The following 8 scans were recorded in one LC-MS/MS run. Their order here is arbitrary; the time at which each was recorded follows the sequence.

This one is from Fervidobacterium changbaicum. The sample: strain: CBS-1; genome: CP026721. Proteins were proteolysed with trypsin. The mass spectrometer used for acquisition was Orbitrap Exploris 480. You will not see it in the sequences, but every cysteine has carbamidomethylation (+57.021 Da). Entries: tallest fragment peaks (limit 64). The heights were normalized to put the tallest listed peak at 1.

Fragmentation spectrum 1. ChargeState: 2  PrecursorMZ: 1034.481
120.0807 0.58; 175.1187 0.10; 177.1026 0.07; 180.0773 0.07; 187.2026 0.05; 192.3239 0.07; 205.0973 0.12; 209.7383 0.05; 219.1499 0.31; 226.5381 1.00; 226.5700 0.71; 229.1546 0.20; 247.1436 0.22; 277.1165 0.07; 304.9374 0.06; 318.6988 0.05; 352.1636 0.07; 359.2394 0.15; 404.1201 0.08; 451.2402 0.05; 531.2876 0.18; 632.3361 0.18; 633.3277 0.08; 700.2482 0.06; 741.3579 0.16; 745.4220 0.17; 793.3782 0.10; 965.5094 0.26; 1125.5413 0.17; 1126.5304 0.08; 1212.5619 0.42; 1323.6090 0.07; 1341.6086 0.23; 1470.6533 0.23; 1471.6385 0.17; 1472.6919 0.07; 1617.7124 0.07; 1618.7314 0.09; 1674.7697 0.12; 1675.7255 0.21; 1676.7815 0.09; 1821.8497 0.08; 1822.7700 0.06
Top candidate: FVFGFEESCGYLTGDLAR - confident, 99%
Matched peaks: 120.0807 [Imm-F]; 175.1187 [y1]; 177.1026 [int FG-CO]; 205.0973 [int FG]; 219.1499 [a2]; 247.1436 [b2]; 277.1165 [int FE]; 352.1636 [int FGF]; 359.2394 [y3]; 451.2402 [b4]; 531.2876 [y5]; 632.3361 [y6]; 745.4220 [y7]; 965.5094 [y9]; 1125.5413 [y10]; 1212.5619 [y11]; 1323.6090 [y12-H2O]; 1341.6086 [y12]; 1470.6533 [y13]; 1617.7124 [y14]; 1674.7697 [y15]; 1822.7700 [b16]
Eluted at 97.2 min

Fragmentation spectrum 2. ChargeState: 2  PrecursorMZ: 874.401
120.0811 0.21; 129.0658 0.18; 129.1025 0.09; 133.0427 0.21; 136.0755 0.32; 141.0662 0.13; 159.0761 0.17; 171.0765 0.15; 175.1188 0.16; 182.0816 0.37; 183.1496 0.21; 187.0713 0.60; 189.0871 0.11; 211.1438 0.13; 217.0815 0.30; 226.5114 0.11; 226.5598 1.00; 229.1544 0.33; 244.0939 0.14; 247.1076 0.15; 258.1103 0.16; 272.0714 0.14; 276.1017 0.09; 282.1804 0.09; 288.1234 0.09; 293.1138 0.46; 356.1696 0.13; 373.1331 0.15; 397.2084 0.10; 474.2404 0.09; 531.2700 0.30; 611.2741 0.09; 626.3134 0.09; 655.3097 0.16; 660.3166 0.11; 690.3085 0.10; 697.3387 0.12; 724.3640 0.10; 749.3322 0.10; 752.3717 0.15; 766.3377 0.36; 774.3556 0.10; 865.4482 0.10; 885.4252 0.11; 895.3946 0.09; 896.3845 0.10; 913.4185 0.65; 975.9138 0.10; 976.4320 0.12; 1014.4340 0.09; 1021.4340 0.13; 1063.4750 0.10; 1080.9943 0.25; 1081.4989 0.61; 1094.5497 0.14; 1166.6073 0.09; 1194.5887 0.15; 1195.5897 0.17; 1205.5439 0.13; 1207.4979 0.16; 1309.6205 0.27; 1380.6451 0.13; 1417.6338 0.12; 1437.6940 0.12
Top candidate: TDANGVAHFPAIDAGEY - confident, 99%
Matched peaks: 120.0811 [Imm-F]; 136.0755 [Imm-Y]; 182.0816 [y1]; 189.0871 [a2]; 217.0815 [b2]; 244.0939 [int DAG]; 258.1103 [int AGE]; 282.1804 [int PAI]; 288.1234 [b3]; 293.1138 [y2-H2O]; 356.1696 [int AHF]; 373.1331 [int DAGE]; 397.2084 [int PAID]; 611.2741 [b7-H2O]; 655.3097 [b13^2+]; 749.3322 [b8-NH3]; 766.3377 [b8]; 885.4252 [a9]; 895.3946 [b9-H2O]; 896.3845 [b9-NH3]; 913.4185 [b9]; 1063.4750 [b11-H2O]; 1081.4989 [b11]; 1194.5887 [b12]; 1195.5897 [b12 13C]; 1309.6205 [b13]; 1380.6451 [b14]; 1437.6940 [b15]
Eluted at 74.6 min

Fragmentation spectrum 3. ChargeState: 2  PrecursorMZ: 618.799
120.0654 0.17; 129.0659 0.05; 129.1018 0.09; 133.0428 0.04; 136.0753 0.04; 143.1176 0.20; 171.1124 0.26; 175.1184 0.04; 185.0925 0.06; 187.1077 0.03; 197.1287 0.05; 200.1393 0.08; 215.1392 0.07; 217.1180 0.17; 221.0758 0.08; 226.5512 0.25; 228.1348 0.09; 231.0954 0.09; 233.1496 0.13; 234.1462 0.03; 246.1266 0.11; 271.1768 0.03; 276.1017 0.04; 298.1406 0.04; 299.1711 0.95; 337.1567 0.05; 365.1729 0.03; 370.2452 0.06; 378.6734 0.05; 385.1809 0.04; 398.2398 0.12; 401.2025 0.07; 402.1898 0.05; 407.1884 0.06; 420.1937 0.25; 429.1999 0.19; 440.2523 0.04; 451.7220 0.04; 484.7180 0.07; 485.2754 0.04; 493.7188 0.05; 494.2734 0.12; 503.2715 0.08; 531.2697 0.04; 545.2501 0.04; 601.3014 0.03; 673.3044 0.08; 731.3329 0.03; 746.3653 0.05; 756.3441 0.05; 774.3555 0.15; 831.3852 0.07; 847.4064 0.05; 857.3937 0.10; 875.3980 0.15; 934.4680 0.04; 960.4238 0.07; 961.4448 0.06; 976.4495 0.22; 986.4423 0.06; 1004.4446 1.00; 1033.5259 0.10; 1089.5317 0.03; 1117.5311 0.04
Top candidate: CLRDQTTEIT - confident, 99%
Matched peaks: 120.0654 [y1]; 133.0428 [a1]; 215.1392 [y2-H2O]; 233.1496 [y2]; 246.1266 [a2]; 337.1567 [b5^2+]; 378.6734 [b6-H2O^2+]; 429.1999 [b7-H2O^2+]; 493.7188 [b8-H2O^2+]; 545.2501 [b4]; 673.3044 [b5]; 746.3653 [a6]; 756.3441 [b6-H2O]; 774.3555 [b6]; 847.4064 [a7]; 857.3937 [b7-H2O]; 875.3980 [b7]; 976.4495 [a8]; 986.4423 [b8-H2O]; 1004.4446 [b8]; 1089.5317 [a9]; 1117.5311 [b9]
Eluted at 28.6 min

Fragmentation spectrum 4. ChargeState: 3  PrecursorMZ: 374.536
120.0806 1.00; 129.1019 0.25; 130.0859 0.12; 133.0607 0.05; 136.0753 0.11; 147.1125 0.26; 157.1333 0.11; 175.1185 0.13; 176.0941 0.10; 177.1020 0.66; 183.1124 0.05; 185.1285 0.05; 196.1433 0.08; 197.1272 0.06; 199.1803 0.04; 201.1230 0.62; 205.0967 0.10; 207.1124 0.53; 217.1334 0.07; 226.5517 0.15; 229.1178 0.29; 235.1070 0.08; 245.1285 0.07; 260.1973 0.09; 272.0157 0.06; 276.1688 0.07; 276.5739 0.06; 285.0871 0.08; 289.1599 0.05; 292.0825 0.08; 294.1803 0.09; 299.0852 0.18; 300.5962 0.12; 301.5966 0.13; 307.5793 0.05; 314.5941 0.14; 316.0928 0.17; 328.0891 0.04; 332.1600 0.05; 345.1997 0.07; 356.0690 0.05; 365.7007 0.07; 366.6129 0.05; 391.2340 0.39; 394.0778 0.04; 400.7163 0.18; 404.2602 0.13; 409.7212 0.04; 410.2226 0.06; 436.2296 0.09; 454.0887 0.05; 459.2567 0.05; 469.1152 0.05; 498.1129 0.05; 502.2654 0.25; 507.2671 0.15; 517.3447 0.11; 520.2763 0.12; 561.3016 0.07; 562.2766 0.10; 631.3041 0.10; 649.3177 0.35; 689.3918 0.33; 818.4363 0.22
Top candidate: GFVEGDITRK - confident, 99%
Matched peaks: 120.0806 [Imm-F]; 129.1019 [y1-H2O]; 130.0859 [y1-NH3]; 147.1125 [y1]; 177.1020 [a2]; 205.0967 [b2]; 276.1688 [a3]; 345.1997 [y6^2+]; 400.7163 [y7-H2O^2+]; 404.2602 [y3]; 409.7212 [y7^2+]; 459.2567 [y8^2+]; 517.3447 [y4]; 561.3016 [p^2+]; 689.3918 [y6]; 818.4363 [y7]
Eluted at 28.8 min

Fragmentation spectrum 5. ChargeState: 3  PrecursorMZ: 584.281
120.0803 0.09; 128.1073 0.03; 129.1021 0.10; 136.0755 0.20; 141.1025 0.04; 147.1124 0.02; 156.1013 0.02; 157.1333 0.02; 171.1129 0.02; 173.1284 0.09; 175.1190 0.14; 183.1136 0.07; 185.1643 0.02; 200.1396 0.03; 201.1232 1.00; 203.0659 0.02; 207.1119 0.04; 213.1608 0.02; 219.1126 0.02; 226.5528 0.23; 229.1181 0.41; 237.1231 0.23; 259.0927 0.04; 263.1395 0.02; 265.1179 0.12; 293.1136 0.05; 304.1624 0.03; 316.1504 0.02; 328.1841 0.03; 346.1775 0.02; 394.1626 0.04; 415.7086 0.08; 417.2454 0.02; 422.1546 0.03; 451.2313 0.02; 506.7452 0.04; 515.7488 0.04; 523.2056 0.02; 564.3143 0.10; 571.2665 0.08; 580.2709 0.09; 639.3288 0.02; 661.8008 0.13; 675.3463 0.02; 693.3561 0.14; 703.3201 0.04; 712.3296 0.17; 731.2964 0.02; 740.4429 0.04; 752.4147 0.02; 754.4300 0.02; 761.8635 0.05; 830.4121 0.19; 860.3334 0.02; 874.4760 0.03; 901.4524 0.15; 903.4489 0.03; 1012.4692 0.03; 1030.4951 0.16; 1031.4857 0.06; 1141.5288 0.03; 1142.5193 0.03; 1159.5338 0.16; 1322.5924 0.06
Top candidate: DLVTYEEAHEFIER - confident, 99%
Matched peaks: 120.0803 [Imm-F]; 136.0755 [Imm-Y]; 175.1190 [y1]; 185.1643 [int LV-CO]; 201.1232 [a2]; 213.1608 [int LV]; 229.1181 [b2]; 237.1231 [int TY-CO]; 259.0927 [int EE]; 265.1179 [int TY]; 293.1136 [int YE]; 304.1624 [y2]; 328.1841 [b3]; 394.1626 [int TYE]; 415.7086 [y6^2+]; 417.2454 [y3]; 422.1546 [int YEE]; 451.2313 [y7^2+]; 506.7452 [y8-H2O^2+]; 515.7488 [y8^2+]; 523.2056 [int TYEE]; 564.3143 [y4]; 571.2665 [y9-H2O^2+]; 580.2709 [y9^2+]; 661.8008 [y10^2+]; 675.3463 [y5-H2O]; 693.3561 [y5]; 703.3201 [b6-H2O]; 712.3296 [y11^2+]; 761.8635 [y12^2+]; 830.4121 [y6]; 901.4524 [y7]; 1012.4692 [y8-H2O]; 1030.4951 [y8]; 1141.5288 [y9-H2O]; 1142.5193 [y9-NH3]; 1159.5338 [y9]; 1322.5924 [y10]
Eluted at 71.8 min

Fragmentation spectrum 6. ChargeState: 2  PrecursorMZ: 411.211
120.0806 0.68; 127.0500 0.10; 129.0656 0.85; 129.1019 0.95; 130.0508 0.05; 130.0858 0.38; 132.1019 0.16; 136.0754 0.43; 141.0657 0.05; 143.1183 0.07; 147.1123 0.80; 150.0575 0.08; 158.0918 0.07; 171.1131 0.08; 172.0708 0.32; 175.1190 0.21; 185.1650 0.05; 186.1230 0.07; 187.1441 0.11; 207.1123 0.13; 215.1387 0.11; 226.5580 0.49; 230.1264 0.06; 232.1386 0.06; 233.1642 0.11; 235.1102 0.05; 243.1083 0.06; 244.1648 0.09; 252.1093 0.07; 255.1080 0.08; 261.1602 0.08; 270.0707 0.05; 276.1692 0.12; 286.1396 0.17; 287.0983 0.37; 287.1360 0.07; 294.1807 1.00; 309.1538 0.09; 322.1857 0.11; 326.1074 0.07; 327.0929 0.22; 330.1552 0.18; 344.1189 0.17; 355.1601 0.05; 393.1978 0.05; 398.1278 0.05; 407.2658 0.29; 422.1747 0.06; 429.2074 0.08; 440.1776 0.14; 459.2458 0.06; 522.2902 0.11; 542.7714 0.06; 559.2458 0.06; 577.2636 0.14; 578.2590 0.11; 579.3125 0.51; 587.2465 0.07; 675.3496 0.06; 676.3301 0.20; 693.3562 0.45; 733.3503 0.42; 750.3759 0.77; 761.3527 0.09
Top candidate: AGNGDIFK - confident, 99%
Matched peaks: 120.0806 [Imm-F]; 129.0656 [b2]; 129.1019 [y1-H2O]; 130.0858 [y1-NH3]; 147.1123 [y1]; 172.0708 [int GN]; 233.1642 [int IF-CO]; 243.1083 [b3]; 261.1602 [int IF]; 276.1692 [y2-H2O]; 286.1396 [int GDI]; 287.0983 [int NGD]; 294.1807 [y2]; 344.1189 [int GNGD]; 398.1278 [b5-NH3]; 407.2658 [y3]; 522.2902 [y4]; 579.3125 [y5]; 675.3496 [y6-H2O]; 676.3301 [y6-NH3]; 693.3562 [y6]; 733.3503 [y7-NH3]; 750.3759 [y7]
Eluted at 29.2 min

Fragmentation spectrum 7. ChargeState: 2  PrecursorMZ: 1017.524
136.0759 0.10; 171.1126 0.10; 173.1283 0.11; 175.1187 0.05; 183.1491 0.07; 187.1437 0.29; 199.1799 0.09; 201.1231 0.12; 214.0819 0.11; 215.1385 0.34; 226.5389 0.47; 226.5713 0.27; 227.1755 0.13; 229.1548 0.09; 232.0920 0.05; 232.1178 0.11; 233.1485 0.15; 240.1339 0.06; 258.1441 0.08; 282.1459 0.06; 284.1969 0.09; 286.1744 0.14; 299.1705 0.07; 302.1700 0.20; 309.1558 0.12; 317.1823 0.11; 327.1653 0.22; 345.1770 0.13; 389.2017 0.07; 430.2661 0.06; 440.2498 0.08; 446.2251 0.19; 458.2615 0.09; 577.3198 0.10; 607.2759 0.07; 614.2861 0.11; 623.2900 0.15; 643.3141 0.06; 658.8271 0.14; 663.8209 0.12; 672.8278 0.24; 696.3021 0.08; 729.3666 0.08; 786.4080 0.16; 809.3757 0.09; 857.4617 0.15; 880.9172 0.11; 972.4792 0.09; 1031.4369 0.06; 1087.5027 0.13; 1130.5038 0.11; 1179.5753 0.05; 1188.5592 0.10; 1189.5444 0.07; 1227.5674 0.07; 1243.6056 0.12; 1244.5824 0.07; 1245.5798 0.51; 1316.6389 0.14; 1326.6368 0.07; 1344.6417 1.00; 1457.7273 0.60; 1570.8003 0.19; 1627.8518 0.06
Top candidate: TIAYSIHADDTGVLLGSSLT - confident, 99%
Matched peaks: 136.0759 [Imm-Y]; 171.1126 [int LG]; 173.1283 [int SI-CO]; 187.1437 [a2]; 199.1799 [int LL-CO]; 201.1231 [int SI]; 214.0819 [int GSS-H2O]; 215.1385 [b2]; 227.1755 [int LL]; 232.0920 [int GSS]; 233.1485 [y2]; 240.1339 [int TGV-H2O]; 258.1441 [int TGV]; 284.1969 [int LLG]; 286.1744 [b3]; 302.1700 [y3-H2O]; 345.1770 [int LGSS]; 389.2017 [y4-H2O]; 446.2251 [y5-H2O]; 577.3198 [y6]; 614.2861 [b12-H2O^2+]; 623.2900 [b12^2+]; 663.8209 [b13-H2O^2+]; 672.8278 [b13^2+]; 729.3666 [b14^2+]; 786.4080 [b7]; 857.4617 [b8]; 972.4792 [b9]; 1087.5027 [b10]; 1188.5592 [b11]; 1227.5674 [b12-H2O]; 1245.5798 [b12]; 1316.6389 [a13]; 1326.6368 [b13-H2O]; 1344.6417 [b13]; 1457.7273 [b14]; 1570.8003 [b15]; 1627.8518 [b16]
Eluted at 86.2 min

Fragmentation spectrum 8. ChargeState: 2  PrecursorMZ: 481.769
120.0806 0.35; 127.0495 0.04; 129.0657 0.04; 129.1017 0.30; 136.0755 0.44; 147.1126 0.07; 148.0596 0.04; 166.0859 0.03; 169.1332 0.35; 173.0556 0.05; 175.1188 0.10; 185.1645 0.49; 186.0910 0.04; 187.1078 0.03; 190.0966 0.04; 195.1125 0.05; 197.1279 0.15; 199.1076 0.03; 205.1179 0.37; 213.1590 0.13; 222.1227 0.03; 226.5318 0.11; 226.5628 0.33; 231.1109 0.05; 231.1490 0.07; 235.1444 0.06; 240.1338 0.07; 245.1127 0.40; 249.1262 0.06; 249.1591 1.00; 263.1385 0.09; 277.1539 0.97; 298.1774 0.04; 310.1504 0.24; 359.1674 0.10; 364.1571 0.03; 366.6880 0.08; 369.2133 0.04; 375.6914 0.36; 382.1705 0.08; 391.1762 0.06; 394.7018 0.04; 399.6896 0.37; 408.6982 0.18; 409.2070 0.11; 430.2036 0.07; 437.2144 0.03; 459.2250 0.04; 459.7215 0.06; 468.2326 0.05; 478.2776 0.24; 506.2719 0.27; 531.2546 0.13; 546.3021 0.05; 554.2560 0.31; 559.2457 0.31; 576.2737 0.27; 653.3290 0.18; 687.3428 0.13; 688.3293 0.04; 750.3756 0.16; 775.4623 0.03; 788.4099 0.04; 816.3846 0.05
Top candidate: LVPVTAHPE - confident, 99%
Matched peaks: 148.0596 [y1]; 185.1645 [a2]; 213.1590 [b2]; 245.1127 [y2]; 298.1774 [int PVT]; 310.1504 [int TAH]; 364.1571 [y3-H2O]; 366.6880 [y7-H2O^2+]; 369.2133 [int PVTA]; 375.6914 [y7^2+]; 382.1705 [y3]; 506.2719 [int PVTAH]; 554.2560 [y5]; 653.3290 [y6]; 750.3756 [y7]
Eluted at 31.9 min